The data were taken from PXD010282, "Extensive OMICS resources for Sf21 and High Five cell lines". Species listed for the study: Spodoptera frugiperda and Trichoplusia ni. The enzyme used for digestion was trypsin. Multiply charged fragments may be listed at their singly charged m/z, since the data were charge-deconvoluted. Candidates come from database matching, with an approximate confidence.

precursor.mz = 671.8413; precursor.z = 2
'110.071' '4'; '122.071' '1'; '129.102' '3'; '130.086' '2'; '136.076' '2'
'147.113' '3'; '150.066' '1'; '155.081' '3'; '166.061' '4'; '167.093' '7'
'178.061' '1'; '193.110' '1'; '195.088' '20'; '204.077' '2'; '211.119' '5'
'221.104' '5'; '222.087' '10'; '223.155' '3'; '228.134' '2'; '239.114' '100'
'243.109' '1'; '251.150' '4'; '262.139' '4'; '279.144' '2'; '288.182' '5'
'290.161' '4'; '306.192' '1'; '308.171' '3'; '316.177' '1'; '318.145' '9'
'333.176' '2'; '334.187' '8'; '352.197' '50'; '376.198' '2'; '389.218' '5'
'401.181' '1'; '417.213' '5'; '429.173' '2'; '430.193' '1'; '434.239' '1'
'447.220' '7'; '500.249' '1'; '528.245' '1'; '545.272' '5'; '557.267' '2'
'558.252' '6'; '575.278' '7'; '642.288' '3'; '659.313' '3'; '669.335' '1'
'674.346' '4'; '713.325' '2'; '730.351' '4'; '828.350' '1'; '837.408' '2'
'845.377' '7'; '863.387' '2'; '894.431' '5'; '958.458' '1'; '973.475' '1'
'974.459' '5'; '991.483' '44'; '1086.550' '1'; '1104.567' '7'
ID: THLPGYVQNADK - 99%
PTMs: none
Matched intensity: 77%
Bond coverage: 10 of 11
From protein: Peroxiredoxin-5 (LOC118264970, A0A2H1VLR7)
Residues: 81-92
Species: Spodoptera frugiperda
Ions assigned: 239.114 (b(2)+), 352.197 (b(3)+), 991.483 (y(9)+), 318.145 (internal PGY), 334.187 (b(3)-H2O+), 1104.567 (y(10)+), 575.278 (y(5)+), 447.220 (y(4)+), 558.252 (y(5)-NH3+), 974.459 (y(9)-NH3+), 894.431 (y(8)+), 545.272 (internal PGYVQ), 211.119 (a(2)+), 417.213 (internal PGYV), 221.104 (b(2)-H2O+), 674.346 (y(6)+), 110.071 (Imm-H), 262.139 (y(2)+), 251.150 (internal HL), 223.155 (internal HL-CO), 147.113 (y(1)+), 659.313 (internal PGYVQN), 129.102 (y(1)-H2O+), 155.081 (internal PG), 429.173 (internal QNAD), 136.076 (Imm-Y), 837.408 (y(7)+), 557.267 (y(5)-H2O+), 333.176 (y(3)+), 228.134 (internal VQ), 130.086 (y(1)-NH3+), 243.109 (internal QN), 973.475 (y(9)-H2O+), 430.193 (y(4)-NH3+), 1086.550 (y(10)-H2O+), 669.335 (b(6)+)